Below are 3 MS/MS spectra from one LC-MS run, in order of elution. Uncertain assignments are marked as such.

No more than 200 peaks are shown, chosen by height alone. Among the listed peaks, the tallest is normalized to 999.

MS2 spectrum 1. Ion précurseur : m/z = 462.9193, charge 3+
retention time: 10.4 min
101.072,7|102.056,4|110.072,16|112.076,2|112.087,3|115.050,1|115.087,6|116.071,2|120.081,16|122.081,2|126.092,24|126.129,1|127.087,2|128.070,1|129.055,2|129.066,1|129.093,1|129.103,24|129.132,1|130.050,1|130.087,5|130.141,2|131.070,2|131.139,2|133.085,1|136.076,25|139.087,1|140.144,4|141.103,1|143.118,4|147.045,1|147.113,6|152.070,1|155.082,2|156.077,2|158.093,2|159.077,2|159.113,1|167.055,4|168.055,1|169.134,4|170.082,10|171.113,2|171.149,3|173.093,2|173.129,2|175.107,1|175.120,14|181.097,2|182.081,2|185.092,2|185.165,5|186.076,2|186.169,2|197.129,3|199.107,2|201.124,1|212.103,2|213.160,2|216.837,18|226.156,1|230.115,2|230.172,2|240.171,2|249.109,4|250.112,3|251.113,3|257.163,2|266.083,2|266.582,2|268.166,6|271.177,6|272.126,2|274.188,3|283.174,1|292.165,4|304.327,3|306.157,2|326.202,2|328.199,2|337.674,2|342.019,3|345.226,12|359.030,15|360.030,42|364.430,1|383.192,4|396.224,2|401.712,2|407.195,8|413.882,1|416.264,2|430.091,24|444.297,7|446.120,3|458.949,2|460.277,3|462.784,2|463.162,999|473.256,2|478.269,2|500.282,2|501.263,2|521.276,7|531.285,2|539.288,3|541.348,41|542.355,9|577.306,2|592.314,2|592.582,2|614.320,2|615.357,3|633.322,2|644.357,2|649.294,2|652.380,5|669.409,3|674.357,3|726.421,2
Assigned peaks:
175.120 → y(1)
274.188 → y(2)
345.226 → y(3)
444.297 → y(4)
541.348 → y(5)
271.177 → y(5)(2+)
669.409 → y(6)
292.165 → b(2)
407.195 → b(3)
158.093 → y(1)-NH3
257.163 → y(2)-NH3
328.199 → y(3)-NH3
652.380 → y(6)-NH3
539.288 → y(9)-H2O(2+)
268.166 → internal-PVA
396.224 → internal-QPVA
101.072 → Q immonium
112.087 → R-NH3 immonium
136.076 → Y immonium
542.355 → y(5)+i
Assignment: YKDPK[+86.0004]QPVAVR (highly likely)
Monoisotopic mass: 1385.7303 Da; Precursor mass error: +4.1 ppm

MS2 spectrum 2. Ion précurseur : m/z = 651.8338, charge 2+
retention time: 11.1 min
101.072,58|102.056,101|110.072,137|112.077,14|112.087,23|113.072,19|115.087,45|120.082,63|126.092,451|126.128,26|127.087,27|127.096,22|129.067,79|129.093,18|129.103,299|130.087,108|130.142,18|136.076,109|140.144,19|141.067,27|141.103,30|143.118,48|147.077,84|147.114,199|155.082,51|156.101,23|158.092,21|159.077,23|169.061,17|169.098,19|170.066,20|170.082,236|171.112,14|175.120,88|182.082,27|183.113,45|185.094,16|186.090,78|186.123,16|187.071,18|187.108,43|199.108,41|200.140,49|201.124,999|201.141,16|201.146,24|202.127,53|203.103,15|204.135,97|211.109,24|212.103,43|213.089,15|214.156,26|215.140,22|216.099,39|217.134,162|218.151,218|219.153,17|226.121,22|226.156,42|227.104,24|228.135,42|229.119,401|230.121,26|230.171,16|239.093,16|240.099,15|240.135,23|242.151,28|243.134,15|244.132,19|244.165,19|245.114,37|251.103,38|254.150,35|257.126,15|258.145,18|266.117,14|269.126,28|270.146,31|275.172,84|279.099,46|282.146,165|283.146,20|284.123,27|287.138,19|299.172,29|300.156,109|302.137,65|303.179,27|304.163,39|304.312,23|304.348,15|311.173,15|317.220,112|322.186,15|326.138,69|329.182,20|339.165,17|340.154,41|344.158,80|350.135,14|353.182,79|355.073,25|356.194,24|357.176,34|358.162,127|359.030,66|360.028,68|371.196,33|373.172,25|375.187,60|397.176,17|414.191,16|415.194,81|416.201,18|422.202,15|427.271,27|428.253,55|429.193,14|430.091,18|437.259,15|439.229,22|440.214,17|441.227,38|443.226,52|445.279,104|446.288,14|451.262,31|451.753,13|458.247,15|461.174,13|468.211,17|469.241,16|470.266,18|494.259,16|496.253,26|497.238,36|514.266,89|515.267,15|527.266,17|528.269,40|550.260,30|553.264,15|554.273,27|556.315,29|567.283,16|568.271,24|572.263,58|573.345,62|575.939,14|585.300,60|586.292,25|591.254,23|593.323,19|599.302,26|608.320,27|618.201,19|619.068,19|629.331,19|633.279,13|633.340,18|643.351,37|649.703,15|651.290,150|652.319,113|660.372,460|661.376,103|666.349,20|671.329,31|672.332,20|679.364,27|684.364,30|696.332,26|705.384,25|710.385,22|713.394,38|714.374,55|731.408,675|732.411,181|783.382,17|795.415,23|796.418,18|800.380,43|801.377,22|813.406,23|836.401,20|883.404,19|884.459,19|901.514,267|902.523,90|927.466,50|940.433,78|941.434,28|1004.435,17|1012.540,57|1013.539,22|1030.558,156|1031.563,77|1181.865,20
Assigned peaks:
147.114 → y(1)
218.151 → y(2)
317.220 → y(3)
445.279 → y(4)
660.372 → y(6)
731.408 → y(7)
229.119 → b(2)
358.162 → b(3)
572.263 → b(4)
129.103 → y(1)-H2O
130.087 → y(1)-NH3
200.140 → y(2)-H2O
427.271 → y(4)-H2O
428.253 → y(4)-NH3
556.315 → y(5)-NH3
643.351 → y(6)-NH3
713.394 → y(7)-H2O
211.109 → b(2)-H2O
340.154 → b(3)-H2O
201.124 → a(2)
141.067 → internal-AS-H2O
143.118 → internal-VA-CO
159.077 → internal-AS
171.112 → internal-VA
215.140 → internal-LE-CO
216.099 → internal-SQ
228.135 → internal-QV
243.134 → internal-LE
257.126 → internal-QQ
269.126 → internal-ASQ-H2O
287.138 → internal-ASQ
299.172 → internal-QVA
344.158 → internal-SQQ
356.194 → internal-QQV
373.172 → internal-K[+86.0004]AS
415.194 → internal-ASQQ
443.226 → internal-SQQV
528.269 → internal-LEK[+86.0004]A
101.072 → Q immonium
102.056 → E immonium
201.141 → y(2)-H2O+i
202.127 → a(2)+i
219.153 → y(2)+i
230.121 → b(2)+i
416.201 → internal-ASQQ+i
446.288 → y(4)+i
661.376 → y(6)+i
732.411 → y(7)+i
Assignment: DLEK[+86.0004]ASQQVAK (almost certain)
Monoisotopic mass: 1301.6463 Da; Precursor mass error: +5.2 ppm

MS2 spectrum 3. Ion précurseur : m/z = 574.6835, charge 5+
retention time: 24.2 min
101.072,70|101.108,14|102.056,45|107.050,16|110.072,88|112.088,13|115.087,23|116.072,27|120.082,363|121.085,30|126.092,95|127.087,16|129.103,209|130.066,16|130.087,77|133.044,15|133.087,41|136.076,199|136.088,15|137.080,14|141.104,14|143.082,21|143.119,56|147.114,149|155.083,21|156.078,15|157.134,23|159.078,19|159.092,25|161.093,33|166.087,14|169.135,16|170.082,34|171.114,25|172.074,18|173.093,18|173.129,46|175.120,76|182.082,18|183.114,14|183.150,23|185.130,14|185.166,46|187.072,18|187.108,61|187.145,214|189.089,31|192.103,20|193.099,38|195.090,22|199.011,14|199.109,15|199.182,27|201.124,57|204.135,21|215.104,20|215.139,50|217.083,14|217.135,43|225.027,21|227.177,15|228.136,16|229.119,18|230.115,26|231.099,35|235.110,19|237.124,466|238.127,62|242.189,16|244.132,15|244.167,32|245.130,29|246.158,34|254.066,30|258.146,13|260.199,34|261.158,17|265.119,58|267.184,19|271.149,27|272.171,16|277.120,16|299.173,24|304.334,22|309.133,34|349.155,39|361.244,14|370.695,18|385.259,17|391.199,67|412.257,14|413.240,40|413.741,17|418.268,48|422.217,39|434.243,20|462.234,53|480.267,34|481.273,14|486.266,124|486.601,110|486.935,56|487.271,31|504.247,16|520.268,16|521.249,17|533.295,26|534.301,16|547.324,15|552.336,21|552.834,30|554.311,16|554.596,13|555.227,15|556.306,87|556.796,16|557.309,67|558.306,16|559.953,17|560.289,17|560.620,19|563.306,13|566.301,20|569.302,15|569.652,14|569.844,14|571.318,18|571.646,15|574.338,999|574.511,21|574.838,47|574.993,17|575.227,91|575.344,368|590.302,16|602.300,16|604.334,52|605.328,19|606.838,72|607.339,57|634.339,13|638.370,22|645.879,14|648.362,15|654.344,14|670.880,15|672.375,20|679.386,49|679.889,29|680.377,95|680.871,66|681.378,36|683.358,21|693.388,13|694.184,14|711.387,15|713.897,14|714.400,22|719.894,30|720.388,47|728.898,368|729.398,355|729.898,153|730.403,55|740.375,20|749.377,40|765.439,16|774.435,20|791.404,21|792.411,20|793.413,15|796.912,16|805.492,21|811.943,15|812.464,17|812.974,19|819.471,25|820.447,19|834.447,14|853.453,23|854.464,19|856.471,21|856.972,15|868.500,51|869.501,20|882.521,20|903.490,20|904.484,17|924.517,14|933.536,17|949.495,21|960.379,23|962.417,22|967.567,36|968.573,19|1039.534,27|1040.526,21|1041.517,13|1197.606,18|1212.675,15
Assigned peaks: -
Assignment: unknown

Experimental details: The sample was taken from Zea mays. The peptides come from proteins digested with trypsin. MS/MS on Q Exactive Plus, fragmentation by HCD.